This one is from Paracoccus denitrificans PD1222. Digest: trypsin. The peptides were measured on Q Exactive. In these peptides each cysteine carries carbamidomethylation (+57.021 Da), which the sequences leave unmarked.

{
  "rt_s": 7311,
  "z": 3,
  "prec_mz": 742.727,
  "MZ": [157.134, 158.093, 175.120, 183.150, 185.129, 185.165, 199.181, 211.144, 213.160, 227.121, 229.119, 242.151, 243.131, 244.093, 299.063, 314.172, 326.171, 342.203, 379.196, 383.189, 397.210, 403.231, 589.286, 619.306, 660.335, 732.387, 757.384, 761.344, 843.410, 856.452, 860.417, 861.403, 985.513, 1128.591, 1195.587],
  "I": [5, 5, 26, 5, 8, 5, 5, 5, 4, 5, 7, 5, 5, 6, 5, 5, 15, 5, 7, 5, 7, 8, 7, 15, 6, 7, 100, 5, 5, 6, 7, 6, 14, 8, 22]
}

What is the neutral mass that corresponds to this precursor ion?
It is 2225.159 Da, since (m/z − 1.00728) × 3 gives that value.

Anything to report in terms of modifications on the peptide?
No reportable modification.

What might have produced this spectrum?
1) IAYAELAPLDALEVPAADLDR (prob. 0.98)

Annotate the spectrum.
y7 (757.38), y1 (175.12), int(PLD) (326.17), y9 (985.51), b11 (1128.59), b2 (185.13), y3 (403.23), int(APLD) (397.21), b7 (732.39), y5 (589.29), y7++ (379.20), int(LD) (229.12), y8 (856.45), y6 (660.34), y1-NH3 (158.09), int(PL) (211.14), a2 (157.13), int(LEV) (342.20), int(AEL) (314.17), int(PL-CO) (183.15)

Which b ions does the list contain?
b2, b7 and b11.